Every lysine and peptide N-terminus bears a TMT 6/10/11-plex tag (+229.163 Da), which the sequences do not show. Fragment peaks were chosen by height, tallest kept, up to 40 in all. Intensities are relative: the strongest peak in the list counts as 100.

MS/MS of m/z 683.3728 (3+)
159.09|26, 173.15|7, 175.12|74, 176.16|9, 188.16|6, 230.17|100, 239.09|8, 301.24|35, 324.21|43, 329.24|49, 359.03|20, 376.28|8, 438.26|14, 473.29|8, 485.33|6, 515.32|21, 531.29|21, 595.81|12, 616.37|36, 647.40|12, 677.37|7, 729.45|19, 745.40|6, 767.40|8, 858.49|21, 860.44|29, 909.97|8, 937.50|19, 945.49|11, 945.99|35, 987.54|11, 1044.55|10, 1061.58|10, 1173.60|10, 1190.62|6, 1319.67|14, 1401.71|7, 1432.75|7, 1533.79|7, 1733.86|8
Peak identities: 175.12 = y1 +R, 647.40 = y3 +KD, 324.21 = y3++, 438.26 = y5++ +LD, 1061.58 = y7 +GE, 531.29 = y7++, 1190.62 = y8 +E, 595.81 = y8++, 1319.67 = y9 +E, 1432.75 = y10 +I, 1533.79 = y11 +T, 767.40 = y11++, 860.44 = y12++ +W, 329.24 = b1 +V, 515.32 = b2 +W, 616.37 = b3 +T, 729.45 = b4 +I, 858.49 = b5 +E, 987.54 = b6 +E, 1044.55 = b7 +G, 1173.60 = b8 +E, 1401.71 = b10 +LD, 937.50 = b12++ +KD, 745.40 = y4-NH3, 301.24 = a1, 677.37 = p-H2O+++, 473.29 = internal-DK, 159.09 = imm W, 230.17 = cleaved tag
Putative peptide: VWTIEEGELDKDR - 99%
Mods: only the fixed ones
Chemical formula: C85[13C]8H148N20[15N]2O29
Calculated monoisotopic mass: 2047.0992 Da
Explained intensity: 84%
Backbone bonds with an ion: 10 of 12
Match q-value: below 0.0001
Measured neutral mass: 2047.097 Da
Stretches of unproven order: L9-D10, K11-D12

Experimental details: The biological material was derived from Equus caballus. Sample details: strain: Warmblood; material: gluteus medius muscle; mixed groups: myofibrillar myopathy and control horses in one TMT10 set; extract: RIPA buffer protein extract, tryptic peptides. For digestion, trypsin was used. Spectra from Q Exactive HF.